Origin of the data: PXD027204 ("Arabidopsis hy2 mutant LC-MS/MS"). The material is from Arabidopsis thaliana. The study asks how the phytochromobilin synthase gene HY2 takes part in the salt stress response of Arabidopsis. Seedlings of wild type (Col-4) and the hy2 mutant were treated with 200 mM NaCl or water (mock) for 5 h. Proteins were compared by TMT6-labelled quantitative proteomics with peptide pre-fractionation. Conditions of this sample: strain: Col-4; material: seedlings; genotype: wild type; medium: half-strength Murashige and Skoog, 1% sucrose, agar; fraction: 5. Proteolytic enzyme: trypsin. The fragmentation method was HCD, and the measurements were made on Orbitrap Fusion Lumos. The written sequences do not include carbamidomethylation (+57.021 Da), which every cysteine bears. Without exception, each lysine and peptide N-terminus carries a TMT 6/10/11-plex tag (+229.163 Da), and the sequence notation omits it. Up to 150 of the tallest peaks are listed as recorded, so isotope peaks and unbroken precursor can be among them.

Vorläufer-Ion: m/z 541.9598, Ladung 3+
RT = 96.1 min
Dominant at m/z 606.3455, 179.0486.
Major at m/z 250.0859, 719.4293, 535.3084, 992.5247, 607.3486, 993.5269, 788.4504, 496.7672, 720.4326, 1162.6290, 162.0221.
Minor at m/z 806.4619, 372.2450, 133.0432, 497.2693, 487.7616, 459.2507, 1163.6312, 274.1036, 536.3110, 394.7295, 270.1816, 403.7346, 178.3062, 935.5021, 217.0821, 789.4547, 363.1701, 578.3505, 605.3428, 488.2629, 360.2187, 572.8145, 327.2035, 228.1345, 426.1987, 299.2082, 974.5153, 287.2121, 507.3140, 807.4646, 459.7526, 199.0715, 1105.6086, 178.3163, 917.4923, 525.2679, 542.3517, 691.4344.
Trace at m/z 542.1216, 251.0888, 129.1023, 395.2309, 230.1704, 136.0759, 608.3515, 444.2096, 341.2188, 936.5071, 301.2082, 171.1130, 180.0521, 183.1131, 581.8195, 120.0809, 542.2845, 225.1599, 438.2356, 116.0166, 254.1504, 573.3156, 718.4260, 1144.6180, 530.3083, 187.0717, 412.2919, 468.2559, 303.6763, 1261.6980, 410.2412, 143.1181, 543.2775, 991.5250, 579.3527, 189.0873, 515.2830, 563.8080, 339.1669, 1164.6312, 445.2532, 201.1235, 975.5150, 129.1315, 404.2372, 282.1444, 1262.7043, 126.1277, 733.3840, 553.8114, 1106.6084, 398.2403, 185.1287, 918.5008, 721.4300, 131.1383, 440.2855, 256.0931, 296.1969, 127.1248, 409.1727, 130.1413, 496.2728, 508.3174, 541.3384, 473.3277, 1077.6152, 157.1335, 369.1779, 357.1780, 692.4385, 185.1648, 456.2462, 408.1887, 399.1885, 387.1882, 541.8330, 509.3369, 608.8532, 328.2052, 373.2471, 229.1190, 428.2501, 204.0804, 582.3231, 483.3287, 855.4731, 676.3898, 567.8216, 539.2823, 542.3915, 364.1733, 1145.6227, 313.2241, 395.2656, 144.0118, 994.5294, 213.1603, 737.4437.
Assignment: AAYALSEGLGVIAC (confident)
Mods: only the fixed ones
Elemental formula: C69[13C]4H119N16[15N]O22S
Theoretical neutral mass: 1622.8541 Da
Error: +2.1 ppm
Cleavages seen: 13 of 13
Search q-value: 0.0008
Protein's organism: Arabidopsis thaliana
Observed mass: 1622.858 Da
Cleavage: one end was not made by the enzyme
Stretches of unproven order: none
Interpreted peaks:
* 126.1277 = tag reporter
* 127.1248 = tag reporter
* 129.1315 = tag reporter
* 130.1413 = tag reporter
* 131.1383 = tag reporter
* 133.0432 = immonium C(cam)
* 136.0759 = immonium Y
* 143.1181 = int(GL-28)
* 157.1335 = int(AL-28)
* 171.1130 = int(GL)
* 179.0486 = y1
* 180.0521 = y1 M+1
* 183.1131 = int(LS-18)
* 185.1287 = int(AL)
* 185.1648 = int(VI-28)
* 187.0717 = int(EG)
* 189.0873 = int(SE-28)
* 199.0715 = int(SE-18)
* 201.1235 = int(LS)
* 213.1603 = int(VI)
* 217.0821 = int(SE)
* 228.1345 = int(GLG)
* 230.1704 = whole tag
* 250.0859 = y2
* 251.0888 = y2 M+1
* 256.0931 = int(SEG-18)
* 270.1816 = int(LGV)
* 274.1036 = int(SEG)
* 301.2082 = b1
* 327.2035 = int(GLGV)
* 328.2052 = int(GLGV) M+1
* 341.2188 = int(GVIA)
* 357.1780 = int(EGLG)
* 363.1701 = y3
* 364.1733 = y3 M+1
* 372.2450 = b2
* 373.2471 = b2 M+1
* 387.1882 = int(LSEG)
* 507.3140 = a3
* 508.3174 = a3 M+1
* 535.3084 = b3
* 536.3110 = b3 M+1
* 578.3505 = a4
* 579.3527 = a4 M+1
* 606.3455 = b4
* 607.3486 = b4 M+1
* 608.3515 = b4 M+2
* 691.4344 = a5
* 692.4385 = a5 M+1
* 719.4293 = b5
* 720.4326 = b5 M+1
* 721.4300 = b5 M+2
* 788.4504 = b6-18
* 789.4547 = b6-18 M+1
* 806.4619 = b6
* 807.4646 = b6 M+1
* 917.4923 = b7-18
* 918.5008 = b7-18 M+1
* 935.5021 = b7
* 936.5071 = b7 M+1
* 974.5153 = b8-18
* 975.5150 = b8-18 M+1
* 992.5247 = b8
* 993.5269 = b8 M+1
* 994.5294 = b8 M+2
* 1077.6152 = a9
* 1105.6086 = b9
* 1106.6084 = b9 M+1
* 1144.6180 = b10-18
* 1145.6227 = b10-18 M+1
* 1162.6290 = b10
* 1163.6312 = b10 M+1
* 1164.6312 = b10 M+2
* 1261.6980 = b11
* 1262.7043 = b11 M+1